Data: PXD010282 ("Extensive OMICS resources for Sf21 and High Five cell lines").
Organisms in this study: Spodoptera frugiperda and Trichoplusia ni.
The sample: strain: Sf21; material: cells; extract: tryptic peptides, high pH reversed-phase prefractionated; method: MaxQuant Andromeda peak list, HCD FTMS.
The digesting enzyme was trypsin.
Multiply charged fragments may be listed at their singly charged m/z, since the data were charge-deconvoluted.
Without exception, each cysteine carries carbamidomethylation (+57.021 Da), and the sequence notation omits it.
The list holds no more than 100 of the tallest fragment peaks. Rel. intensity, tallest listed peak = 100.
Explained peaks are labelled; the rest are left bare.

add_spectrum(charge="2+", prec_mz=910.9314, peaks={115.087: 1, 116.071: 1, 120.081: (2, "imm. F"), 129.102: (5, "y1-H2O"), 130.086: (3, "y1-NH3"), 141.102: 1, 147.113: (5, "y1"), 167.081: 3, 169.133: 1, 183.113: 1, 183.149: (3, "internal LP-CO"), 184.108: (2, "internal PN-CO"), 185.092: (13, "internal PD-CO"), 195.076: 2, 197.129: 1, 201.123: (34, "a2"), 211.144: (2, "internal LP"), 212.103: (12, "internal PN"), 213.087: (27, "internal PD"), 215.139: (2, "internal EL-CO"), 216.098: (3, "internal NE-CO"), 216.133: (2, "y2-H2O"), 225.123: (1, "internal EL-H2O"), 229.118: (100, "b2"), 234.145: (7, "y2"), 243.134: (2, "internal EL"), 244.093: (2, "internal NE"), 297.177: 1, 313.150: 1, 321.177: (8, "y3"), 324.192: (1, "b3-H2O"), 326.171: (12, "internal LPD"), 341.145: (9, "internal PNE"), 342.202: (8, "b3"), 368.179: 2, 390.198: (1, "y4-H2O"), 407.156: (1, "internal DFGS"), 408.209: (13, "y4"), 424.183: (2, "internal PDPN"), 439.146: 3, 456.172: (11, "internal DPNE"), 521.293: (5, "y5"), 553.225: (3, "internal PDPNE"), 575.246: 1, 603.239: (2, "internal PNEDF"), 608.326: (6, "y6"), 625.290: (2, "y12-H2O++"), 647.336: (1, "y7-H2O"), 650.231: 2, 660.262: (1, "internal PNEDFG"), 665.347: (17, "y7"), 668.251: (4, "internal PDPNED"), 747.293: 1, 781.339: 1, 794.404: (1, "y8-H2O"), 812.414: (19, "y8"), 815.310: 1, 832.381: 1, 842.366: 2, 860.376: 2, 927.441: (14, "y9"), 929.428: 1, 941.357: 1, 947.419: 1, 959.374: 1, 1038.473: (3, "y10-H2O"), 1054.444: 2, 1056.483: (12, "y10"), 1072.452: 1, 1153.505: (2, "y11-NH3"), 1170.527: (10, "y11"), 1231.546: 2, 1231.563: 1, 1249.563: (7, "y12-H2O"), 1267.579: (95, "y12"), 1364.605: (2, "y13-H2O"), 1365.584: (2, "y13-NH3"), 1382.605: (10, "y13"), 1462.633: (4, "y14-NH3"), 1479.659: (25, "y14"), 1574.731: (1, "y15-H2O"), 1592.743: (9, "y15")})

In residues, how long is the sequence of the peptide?
Residue count: 17.

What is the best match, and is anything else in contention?
VELPDPNEDFGSLSSSK - confident

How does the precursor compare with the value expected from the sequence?
From the calculated m/z, 910.9311, an error of +0.4 ppm follows.